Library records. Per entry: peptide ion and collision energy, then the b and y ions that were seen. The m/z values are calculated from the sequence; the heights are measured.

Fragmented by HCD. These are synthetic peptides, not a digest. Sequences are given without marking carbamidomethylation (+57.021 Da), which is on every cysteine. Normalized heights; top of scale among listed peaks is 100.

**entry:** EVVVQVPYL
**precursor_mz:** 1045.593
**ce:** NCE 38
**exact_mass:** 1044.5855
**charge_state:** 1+
peak_mz	Relative intensity	ion
654.382	1	b6
555.314	6	b5
491.286	2	y4
427.255	20	b4
392.218	20	y3
328.187	92	b3
295.165	16	y2
229.118	100	b2
132.102	1	y1
//

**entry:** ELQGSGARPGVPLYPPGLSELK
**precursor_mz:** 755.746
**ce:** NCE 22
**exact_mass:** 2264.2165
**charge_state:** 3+
peak_mz	Relative intensity	ion
1425.749	9	b14
1262.685	5	b13
1213.683	14	y11
1116.630	3	y10
1052.548	26	b11
1012.052	28	y20++
1003.546	25	y9
948.023	71	y19++
938.999	1	b19++
919.512	12	y18++
875.996	25	y17++
847.485	4	y16++
840.483	100	y8
811.967	4	y15++
810.431	2	b16++
799.406	5	b8
761.904	4	b15++
743.430	18	y7
733.916	9	y14++
713.378	36	b14++
643.305	1	b7
631.846	17	b13++
607.345	80	y11++
575.304	6	b12++
526.778	14	b11++
515.246	4	b5
502.277	15	y9++
428.214	2	b4
420.745	76	y8++
371.193	14	b3
260.197	3	y2
243.134	11	b2
147.113	1	y1
//

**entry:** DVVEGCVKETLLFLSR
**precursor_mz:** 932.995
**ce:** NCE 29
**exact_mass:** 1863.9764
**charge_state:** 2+
peak_mz	Relative intensity	ion
1650.888	15	y14
1551.820	39	y13
1422.777	55	y12
1365.756	23	y11
1205.725	46	y10
1106.657	100	y9
1016.472	10	b9
978.562	79	y8
875.482	24	y15++
849.519	43	y7
825.948	98	y14++
802.424	9	b14++
776.414	87	y13++
759.334	13	b7
748.472	16	y6
711.892	93	y12++
683.382	13	y11++
635.388	22	y5
522.303	29	y4
500.235	12	b5
443.214	16	b4
375.235	17	y3
314.171	46	b3
262.151	14	y2
215.103	77	b2
175.119	27	y1
//

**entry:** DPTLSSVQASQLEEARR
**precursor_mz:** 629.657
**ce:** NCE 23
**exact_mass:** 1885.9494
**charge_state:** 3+
peak_mz	Relative intensity	ion
837.942	25	y15++
787.418	31	y14++
730.876	100	y13++
700.351	1	b7
687.360	22	y12++
660.342	1	y5
643.844	8	y11++
601.283	1	b6
594.310	9	y10++
531.300	1	y4
530.281	2	y9++
514.251	4	b5
494.762	1	y8++
427.219	5	b4
314.135	13	b3
213.087	6	b2
175.119	1	y1
//

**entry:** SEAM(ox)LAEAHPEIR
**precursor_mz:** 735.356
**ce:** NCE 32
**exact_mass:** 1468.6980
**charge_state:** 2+
peak_mz	Relative intensity	ion
1253.631	3	y11
1182.594	6	y10
1035.558	45	y9
956.414	10	b9
922.474	96	y8
851.437	69	y7
819.355	5	b8
748.318	5	b7
722.394	53	y6
691.840	4	y12++
651.357	49	y5
627.319	20	y11++
619.276	5	b6
591.800	13	y10++
548.238	8	b5
518.283	10	y9++
514.298	100	y4
461.741	8	y8++
435.154	38	b4
417.246	3	y3
288.203	34	y2
288.119	45	b3
217.082	28	b2
175.119	34	y1
//

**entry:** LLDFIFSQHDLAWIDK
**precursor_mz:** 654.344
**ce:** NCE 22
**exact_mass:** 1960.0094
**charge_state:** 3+
peak_mz	Relative intensity	ion
1359.669	1	y11
1212.601	1	y10
1125.569	1	y9
997.510	1	y8
924.470	13	y15++
867.928	100	y14++
860.451	1	y7
810.414	13	y13++
793.904	1	b13++
749.423	1	b6
745.424	1	y6
736.880	10	y12++
680.338	14	y11++
632.340	1	y5
606.804	4	y10++
602.355	2	b5
563.288	1	y9++
561.303	1	y4
499.259	1	y8++
489.271	4	b4
375.224	1	y3
342.202	6	b3
262.140	1	y2
227.175	18	b2
147.113	1	y1
//

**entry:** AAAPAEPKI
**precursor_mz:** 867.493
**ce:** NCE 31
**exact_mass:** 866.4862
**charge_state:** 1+
peak_mz	Relative intensity	ion
725.419	16	y7
654.382	59	y6
511.251	29	b6
486.292	8	y4
382.208	12	b5
357.250	100	y3
311.171	5	b4
260.197	12	y2
214.119	4	b3
//

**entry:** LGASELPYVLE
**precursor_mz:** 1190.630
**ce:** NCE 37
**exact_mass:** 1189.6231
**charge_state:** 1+
peak_mz	Relative intensity	ion
930.493	2	b9
831.425	6	b8
733.413	4	y6
668.361	8	b7
620.329	37	y5
571.309	25	b6
523.276	6	y4
458.225	100	b5
329.182	37	b4
242.150	56	b3
171.113	59	b2
148.060	16	y1
//

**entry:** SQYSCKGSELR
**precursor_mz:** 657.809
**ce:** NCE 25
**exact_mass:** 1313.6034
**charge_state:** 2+
peak_mz	Relative intensity	ion
1140.499	5	b10
1099.520	65	y9
1027.415	44	b9
936.457	51	y8
849.425	20	y7
689.394	20	y6
614.293	5	y10++
561.299	51	y5
550.264	100	y9++
468.732	14	y8++
466.193	4	b4
379.161	23	b3
288.203	60	y2
216.098	75	b2
175.119	17	y1
//

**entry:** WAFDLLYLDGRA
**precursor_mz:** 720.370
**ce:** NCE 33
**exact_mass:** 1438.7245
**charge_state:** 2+
peak_mz	Relative intensity	ion
1253.652	29	y11
1182.615	69	y10
1035.547	43	y9
920.520	43	y8
909.451	2	b7
807.436	79	y7
746.387	4	b6
694.352	97	y6
633.303	8	b5
531.289	50	y5
520.219	17	b4
418.204	63	y4
405.192	7	b3
303.178	100	y3
258.124	69	b2
246.156	2	y2
//

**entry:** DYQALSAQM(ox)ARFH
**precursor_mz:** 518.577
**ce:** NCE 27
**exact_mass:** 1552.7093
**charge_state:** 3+
peak_mz	Relative intensity	ion
963.447	15	y8
677.319	16	y5
638.317	51	y11++
574.287	100	y10++
538.769	52	y9++
482.227	71	y8++
438.711	19	y7++
407.156	15	b3
303.145	14	y2
279.098	24	b2
156.077	19	y1
//

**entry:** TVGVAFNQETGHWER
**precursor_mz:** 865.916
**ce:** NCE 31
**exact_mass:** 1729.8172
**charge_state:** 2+
peak_mz	Relative intensity	ion
1530.708	37	y13
1473.687	6	y12
1374.619	100	y11
1303.581	78	y10
1241.591	3	b12
1156.513	75	y9
1042.470	36	y8
914.411	37	y7
815.392	3	y14++
785.369	44	y6
765.858	26	y13++
737.347	7	y12++
687.813	26	y11++
684.321	28	y5
652.294	17	y10++
627.300	14	y4
578.760	11	y9++
490.241	27	y3
428.250	6	b5
357.213	14	b4
304.162	16	y2
258.145	75	b3
201.123	41	b2
175.119	18	y1
//